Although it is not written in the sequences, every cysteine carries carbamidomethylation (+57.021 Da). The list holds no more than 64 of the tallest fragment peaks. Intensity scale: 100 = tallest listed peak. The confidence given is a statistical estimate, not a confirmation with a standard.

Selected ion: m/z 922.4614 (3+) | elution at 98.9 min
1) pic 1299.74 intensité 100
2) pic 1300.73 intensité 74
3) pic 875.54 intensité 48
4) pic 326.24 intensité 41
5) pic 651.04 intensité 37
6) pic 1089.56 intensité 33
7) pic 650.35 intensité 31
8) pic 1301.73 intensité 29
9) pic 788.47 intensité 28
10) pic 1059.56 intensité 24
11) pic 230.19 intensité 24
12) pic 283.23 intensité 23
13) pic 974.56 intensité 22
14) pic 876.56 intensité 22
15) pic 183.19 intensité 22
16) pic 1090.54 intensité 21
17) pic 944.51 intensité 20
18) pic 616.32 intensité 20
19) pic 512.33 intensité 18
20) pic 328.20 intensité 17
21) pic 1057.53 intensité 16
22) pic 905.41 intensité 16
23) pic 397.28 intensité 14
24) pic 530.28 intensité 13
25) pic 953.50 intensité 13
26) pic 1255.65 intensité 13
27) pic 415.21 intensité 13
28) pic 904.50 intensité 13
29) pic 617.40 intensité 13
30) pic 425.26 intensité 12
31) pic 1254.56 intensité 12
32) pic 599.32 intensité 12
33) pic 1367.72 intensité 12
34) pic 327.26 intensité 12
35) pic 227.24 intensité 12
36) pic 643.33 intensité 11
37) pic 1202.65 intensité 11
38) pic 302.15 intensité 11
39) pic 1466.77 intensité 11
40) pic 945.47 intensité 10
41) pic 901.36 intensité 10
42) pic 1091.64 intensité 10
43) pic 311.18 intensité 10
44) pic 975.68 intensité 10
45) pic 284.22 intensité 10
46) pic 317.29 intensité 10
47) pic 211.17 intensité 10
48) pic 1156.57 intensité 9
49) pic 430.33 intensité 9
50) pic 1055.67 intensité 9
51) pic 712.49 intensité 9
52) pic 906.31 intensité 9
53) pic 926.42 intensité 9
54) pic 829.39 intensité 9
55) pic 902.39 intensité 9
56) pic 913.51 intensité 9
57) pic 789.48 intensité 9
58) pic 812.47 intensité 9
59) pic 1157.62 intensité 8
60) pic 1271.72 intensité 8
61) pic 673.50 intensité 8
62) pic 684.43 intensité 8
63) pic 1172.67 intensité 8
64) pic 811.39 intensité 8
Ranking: {"YFPETW(+15.99)IWDLVPLDVSGDGELAVK": "possible", "YFP(+15.99)ETWIWDLVPLDVSGDGELAVK": "unlikely", "YFPETWIW(+15.99)DLVPLDVSGDGELAVK": "unlikely"}
Localization is not certain.
Ions assigned, assuming the first: a2 at 283.23, b2 at 311.18, y3 at 317.29, y4 at 430.33, y6 at 616.32, y13²⁺ at 650.35, y8 at 788.47, y8 iso1 at 789.48, y9 at 875.54, y9 iso1 at 876.56, b7 at 953.50, y10 at 974.56, y10 iso1 at 975.68, y19-H2O²⁺ at 1055.67, y11 at 1089.56, y11 iso1 at 1090.54, y12 at 1202.65, b9 at 1254.56, y13 at 1299.74, y13 iso1 at 1300.73, b10 at 1367.72, b11 at 1466.77

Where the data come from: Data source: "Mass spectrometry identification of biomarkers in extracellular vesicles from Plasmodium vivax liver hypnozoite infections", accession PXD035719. The sample: material: plasma extracellular vesicles. The proteins underwent trypsin digestion. Fragment spectra were generated by HCD and measured on Orbitrap Fusion Lumos. Expect fragment mass errors of up to 0.5 m/z.